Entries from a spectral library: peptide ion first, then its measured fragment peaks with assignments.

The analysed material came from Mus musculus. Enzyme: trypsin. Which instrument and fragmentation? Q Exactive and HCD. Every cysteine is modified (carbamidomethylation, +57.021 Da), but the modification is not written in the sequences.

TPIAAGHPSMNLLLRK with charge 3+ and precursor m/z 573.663
120.081 / 791
129.102 / 516 y1-18
130.086 / 108 y1-17
143.118 / 515
159.112 / 140
171.113 / 460 a2
183.149 / 547
185.093 / 108
186.087 / 202
195.088 / 102
199.108 / 350 b2
201.123 / 196
211.145 / 147
219.149 / 342
228.134 / 105
244.165 / 214
247.143 / 146
256.202 / 465
262.118 / 145
271.139 / 125
284.196 / 122 a3
309.165 / 243
312.190 / 181 b3
337.161 / 426 internal AAGH
383.230 / 124 b4
450.246 / 111
473.320 / 143
504.251 / 100
519.303 / 105
529.379 / 177 y4
536.325 / 484 y9^2+
539.978 / 270 y15^3+
540.320 / 297
540.647 / 373
547.296 / 190 internal PIAAGH
575.329 / 259
586.402 / 107
608.330 / 345
630.357 / 200
632.309 / 195
633.360 / 141 y11^2+
643.843 / 138 b13-17^2+
668.881 / 307 y12^2+
677.364 / 186
695.893 / 158 y13-17^2+
700.873 / 129
701.713 / 181
702.374 / 129
704.398 / 999 y13^2+
731.395 / 220
736.393 / 223
746.378 / 206
756.510 / 160 y6
760.941 / 582 y14^2+
761.444 / 611 y14^2+ isotope
809.459 / 137 y15^2+
845.421 / 172
863.427 / 330
878.466 / 221
943.540 / 150
974.577 / 251 y8
992.505 / 213
1071.628 / 870 y9
1215.652 / 122
Reliability: 99%